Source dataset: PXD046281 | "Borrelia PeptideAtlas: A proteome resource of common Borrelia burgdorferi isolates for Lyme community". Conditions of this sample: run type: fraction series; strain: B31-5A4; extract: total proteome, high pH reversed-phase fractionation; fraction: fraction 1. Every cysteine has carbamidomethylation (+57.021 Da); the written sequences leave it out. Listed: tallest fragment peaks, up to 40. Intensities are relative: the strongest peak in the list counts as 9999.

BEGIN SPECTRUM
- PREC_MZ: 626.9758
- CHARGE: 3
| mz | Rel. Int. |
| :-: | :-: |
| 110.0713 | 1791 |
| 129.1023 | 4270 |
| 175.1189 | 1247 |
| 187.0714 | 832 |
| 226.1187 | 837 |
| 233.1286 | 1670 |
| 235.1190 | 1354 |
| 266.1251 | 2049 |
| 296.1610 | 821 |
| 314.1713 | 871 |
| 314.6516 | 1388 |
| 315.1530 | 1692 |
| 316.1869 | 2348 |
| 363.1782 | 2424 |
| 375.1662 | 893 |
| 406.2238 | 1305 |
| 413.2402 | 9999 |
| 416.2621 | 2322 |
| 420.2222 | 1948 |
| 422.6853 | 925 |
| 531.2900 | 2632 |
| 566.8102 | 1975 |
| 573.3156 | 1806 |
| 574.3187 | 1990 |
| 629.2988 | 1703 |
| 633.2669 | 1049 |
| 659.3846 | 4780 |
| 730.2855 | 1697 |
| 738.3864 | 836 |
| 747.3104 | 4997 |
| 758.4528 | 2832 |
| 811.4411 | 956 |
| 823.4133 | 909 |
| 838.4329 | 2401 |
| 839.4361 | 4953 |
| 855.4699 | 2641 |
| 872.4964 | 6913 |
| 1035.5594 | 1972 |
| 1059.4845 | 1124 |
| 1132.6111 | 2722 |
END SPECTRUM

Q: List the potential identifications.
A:
1. CDKTGANPYNVKDQLR | 0.99

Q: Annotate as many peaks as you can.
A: 175.12 is y1; 375.17 is internal-NPY; 416.26 is y3; 422.69 is b8²⁺; 531.29 is y4; 566.81 is y9²⁺; 633.27 is b6; 659.38 is y5; 730.29 is b7-NH3; 738.39 is y13²⁺; 747.31 is b7; 758.45 is y6; 855.47 is y7-NH3; 872.50 is y7; 1035.56 is y8; 1132.61 is y9

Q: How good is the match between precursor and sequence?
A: Compared with the calculated m/z (626.9757), the error amounts to +0.1 ppm.

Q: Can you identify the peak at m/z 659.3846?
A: The ion y5 gives the peak at m/z 659.3846; it corresponds to the last 5 residues (KDQLR), charge 1+.